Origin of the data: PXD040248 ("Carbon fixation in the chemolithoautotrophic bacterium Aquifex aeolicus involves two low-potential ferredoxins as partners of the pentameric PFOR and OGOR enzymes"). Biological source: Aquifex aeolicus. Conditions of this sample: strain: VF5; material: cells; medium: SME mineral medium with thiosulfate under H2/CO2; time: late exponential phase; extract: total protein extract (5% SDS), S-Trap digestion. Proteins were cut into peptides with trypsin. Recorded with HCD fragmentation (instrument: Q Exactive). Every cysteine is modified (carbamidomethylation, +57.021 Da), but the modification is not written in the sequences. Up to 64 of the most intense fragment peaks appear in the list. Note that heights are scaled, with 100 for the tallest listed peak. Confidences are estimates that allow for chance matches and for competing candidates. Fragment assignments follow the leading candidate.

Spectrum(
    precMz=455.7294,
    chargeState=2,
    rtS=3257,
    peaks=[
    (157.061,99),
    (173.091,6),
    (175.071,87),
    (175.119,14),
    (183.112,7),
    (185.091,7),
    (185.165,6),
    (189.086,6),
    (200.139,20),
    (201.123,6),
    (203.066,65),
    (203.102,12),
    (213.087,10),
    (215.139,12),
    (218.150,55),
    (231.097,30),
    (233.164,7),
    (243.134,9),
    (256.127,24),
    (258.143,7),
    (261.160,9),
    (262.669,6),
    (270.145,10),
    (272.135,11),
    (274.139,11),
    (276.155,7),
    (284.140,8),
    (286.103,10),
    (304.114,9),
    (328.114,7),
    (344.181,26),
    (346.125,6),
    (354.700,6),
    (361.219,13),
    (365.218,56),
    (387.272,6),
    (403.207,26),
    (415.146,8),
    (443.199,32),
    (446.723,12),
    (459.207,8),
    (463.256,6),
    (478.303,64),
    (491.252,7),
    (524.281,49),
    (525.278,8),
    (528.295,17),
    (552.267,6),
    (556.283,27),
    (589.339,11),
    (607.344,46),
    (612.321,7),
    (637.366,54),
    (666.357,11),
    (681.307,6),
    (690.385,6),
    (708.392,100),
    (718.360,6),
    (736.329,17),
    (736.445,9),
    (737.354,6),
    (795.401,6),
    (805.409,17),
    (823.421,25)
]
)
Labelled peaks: 218.15 -> y2; 365.22 -> y3; 478.30 -> y4; 607.34 -> y5; 708.39 -> y6; 354.70 -> y6 2+; 823.42 -> y7; 203.07 -> b2; 304.11 -> b3; 200.14 -> y2-H2O; 201.12 -> y2-NH3; 589.34 -> y5-H2O; 690.39 -> y6-H2O; 805.41 -> y7-H2O; 403.21 -> y7-H2O 2+; 286.10 -> b3-H2O; 415.15 -> b4-H2O; 175.07 -> a2; 446.72 -> precursor-H2O 2+; 203.10 -> internal TE-CO; 213.09 -> internal TE-H2O; 215.14 -> internal EL-CO; 231.10 -> internal TE; 233.16 -> internal LF-CO; 243.13 -> internal EL; 261.16 -> internal LF; 328.11 -> internal DTE-H2O; 344.18 -> internal TEL; 346.13 -> internal DTE; 459.21 -> internal DTEL; 491.25 -> internal TELF
Possible identities:
1. SDTELFAK [firm]
Calculated mass: 909.4444 Da
Mass error: -0.1 ppm
Intensity explained: 60%
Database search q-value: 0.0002
From protein: Glutamate-1-semialdehyde 2,1-aminomutase (hemL, O66998)
Residues: 372-379
Organism: Aquifex aeolicus
Precursor neutral mass: 909.444 Da
Peptide ends: one end was not made by the enzyme